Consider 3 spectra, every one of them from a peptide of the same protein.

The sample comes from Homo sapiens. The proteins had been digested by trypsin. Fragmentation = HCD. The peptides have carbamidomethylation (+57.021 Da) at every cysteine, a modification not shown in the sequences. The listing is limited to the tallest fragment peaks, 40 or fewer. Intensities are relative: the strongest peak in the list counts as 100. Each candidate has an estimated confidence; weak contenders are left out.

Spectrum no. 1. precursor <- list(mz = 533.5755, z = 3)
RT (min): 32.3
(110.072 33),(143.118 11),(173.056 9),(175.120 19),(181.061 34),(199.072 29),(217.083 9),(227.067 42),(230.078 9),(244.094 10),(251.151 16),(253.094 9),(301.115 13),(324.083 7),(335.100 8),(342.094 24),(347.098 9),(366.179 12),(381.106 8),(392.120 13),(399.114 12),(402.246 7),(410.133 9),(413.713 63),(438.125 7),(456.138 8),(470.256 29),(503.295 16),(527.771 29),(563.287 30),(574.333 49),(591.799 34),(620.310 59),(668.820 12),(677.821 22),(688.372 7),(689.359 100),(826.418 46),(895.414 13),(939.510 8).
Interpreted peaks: {"y1 +R": 175.120, "y3 +NL": 402.246, "y4 +T": 503.295, "y5 +A": 574.333, "y6 +N(deam)": 689.359, "y7 +H": 826.418, "y7++": 413.713, "y8 +L": 939.510, "y8++": 470.256, "y9++ +D": 527.771, "y10++ +A": 563.287, "y11++ +G": 591.799, "y12++ +G": 620.310, "y13++ +D": 677.821, "y13-H2O++": 668.820, "b2-H2O": 227.067, "b3-H2O": 342.094, "b4-H2O": 399.114, "b5-H2O": 456.138, "a2": 217.083, "DG internal": 173.056, "DGG internal": 230.078, "GAD internal": 244.094, "LH internal": 251.151, "HN(deam) internal": 253.094, "DGGA internal": 301.115, "DLH internal": 366.179, "immonium H": 110.072}
Sequence: EDDGGADLHN(deam)ATNLR (99%)

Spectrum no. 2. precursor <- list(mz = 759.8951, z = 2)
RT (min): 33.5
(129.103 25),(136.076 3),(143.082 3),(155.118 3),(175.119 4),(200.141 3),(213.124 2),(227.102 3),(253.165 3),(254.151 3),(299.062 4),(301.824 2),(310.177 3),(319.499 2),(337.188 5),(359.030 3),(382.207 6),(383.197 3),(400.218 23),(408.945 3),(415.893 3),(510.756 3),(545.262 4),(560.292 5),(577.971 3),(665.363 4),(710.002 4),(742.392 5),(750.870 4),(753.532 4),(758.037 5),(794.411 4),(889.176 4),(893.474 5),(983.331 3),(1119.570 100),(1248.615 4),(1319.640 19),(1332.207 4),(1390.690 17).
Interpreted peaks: {"y1 +R": 175.119, "y5": 665.363, "y6 +E": 794.411, "y7 +V": 893.474, "y9 +PE": 1119.570, "y9++": 560.292, "y10 +E": 1248.615, "y11 +A": 1319.640, "y12 +A": 1390.690, "b2 +KA": 200.141, "b4 +AE": 400.218, "b3-H2O": 253.165, "b3-NH3": 254.151, "b4-H2O": 382.207, "b4-NH3": 383.197, "AA internal": 143.082, "EP internal": 227.102, "immonium Y": 136.076}
Sequence: KAAEPEVEVEVYR (99%)

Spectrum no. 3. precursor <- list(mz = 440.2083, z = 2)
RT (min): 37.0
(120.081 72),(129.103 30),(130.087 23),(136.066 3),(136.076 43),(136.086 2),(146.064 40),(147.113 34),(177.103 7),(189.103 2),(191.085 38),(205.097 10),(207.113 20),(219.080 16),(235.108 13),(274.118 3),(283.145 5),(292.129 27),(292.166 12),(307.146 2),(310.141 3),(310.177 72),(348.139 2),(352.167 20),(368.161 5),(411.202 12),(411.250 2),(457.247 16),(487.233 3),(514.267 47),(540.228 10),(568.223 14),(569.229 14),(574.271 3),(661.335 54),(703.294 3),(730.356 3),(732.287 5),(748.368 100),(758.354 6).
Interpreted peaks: {"y1 +K": 147.113, "y2 +Y": 310.177, "y3 +F": 457.247, "y4 +G": 514.267, "y5 +F": 661.335, "y6 +S": 748.368, "b2 +MS": 219.080, "y1-H2O": 129.103, "y1-NH3": 130.087, "y2-H2O": 292.166, "y6-H2O": 730.356, "b3-H2O": 348.139, "a2": 191.085, "FG-CO internal": 177.103, "FG internal": 205.097, "SF-CO internal": 207.113, "SF internal": 235.108, "SFG-H2O internal": 274.118, "SFG internal": 292.129, "FGF internal": 352.167, "GFY internal": 368.161, "immonium F": 120.081, "immonium Y": 136.076}
Sequence: MSFGFYK (99%)

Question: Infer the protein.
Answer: Uncharacterized protein KIAA0930 (KIAA0930, Q6ICG6).

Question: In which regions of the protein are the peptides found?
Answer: KAAEPEVEVEVYR (72-84), MSFGFYK (230-236), EDDGGADLHNATNLR (334-348).

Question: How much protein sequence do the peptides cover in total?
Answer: Sequence coverage: 35/404 residues, 9%.